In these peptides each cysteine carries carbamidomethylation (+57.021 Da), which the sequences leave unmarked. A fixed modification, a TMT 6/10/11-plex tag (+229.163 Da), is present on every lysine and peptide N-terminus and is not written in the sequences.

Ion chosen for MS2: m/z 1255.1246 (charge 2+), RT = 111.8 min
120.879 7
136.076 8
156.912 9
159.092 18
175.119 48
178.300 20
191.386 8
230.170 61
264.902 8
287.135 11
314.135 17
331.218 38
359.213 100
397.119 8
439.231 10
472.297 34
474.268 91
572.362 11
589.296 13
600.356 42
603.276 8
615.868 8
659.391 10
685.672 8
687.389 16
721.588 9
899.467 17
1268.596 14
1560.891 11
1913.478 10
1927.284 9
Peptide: ELQSPDTLEWYSIEDGIER (confidence 0.90)
Bonds covered: 8 of 18 | Protein match: Friend virus susceptibility protein 1 (Fv1, P70213) | Position in protein: 341-359 | Neutral mass: 2508.235 Da
Identified fragments:
Y immonium	136.076
W immonium	159.092
y1	175.119
cleaved tag	230.170
y2-NH3	287.135
int. PDT	314.135
a1	331.218
b1	359.213
b2	472.297
y4	474.268
a3	572.362
y5	589.296
b3	600.356
a4	659.391
b4	687.389
b6	899.467

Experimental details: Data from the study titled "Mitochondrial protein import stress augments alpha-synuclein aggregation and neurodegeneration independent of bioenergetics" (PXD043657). Organism(s): Mus musculus. Sample conditions: material: spinal cord, Triton X-100 insoluble fraction; extract: 0.5% Triton X-100 insoluble fraction. The digestion used trypsin. MS/MS acquired on Orbitrap Fusion Lumos.